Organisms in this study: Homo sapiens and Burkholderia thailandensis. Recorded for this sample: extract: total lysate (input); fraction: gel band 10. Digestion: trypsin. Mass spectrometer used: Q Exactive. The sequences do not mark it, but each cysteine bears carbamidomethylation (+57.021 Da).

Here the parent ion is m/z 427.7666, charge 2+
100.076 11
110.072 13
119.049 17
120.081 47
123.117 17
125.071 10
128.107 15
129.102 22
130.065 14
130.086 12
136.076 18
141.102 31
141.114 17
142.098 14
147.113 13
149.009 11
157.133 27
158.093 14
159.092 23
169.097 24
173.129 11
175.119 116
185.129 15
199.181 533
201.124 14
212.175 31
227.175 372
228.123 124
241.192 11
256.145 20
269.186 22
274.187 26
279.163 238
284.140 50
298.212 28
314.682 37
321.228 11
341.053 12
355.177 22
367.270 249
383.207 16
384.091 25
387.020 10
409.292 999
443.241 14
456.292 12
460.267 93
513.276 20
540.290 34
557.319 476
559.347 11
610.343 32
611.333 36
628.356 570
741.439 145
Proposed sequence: LLAPWVR
Conf.: firm
Other candidates: none close
Mods: none
Explained intensity: 62%
Cleavages seen: 6 of 6
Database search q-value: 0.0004
Protein match: Uncharacterized domain 1, putative (BTH_I0121, Q2T2B9)
Organism: Burkholderia thailandensis
Peaks accounted for: 628.356 is y5; 199.181 is a2; 557.319 is y4; 227.175 is b2; 279.163 is y4^2; 741.439 is y6; 175.119 is y1; 460.267 is y3; 284.140 is int(PW); 314.682 is y5^2; 611.333 is y5-NH3; 540.290 is y4-NH3; 141.102 is int(AP-CO); 298.212 is b3; 157.133 is int(LA-CO); 274.187 is y2; 169.097 is int(AP); 159.092 is immonium W; 355.177 is int(APW); 256.145 is int(PW-CO); 383.207 is int(PWV); 185.129 is int(LA); 443.241 is y3-NH3; 158.093 is y1-NH3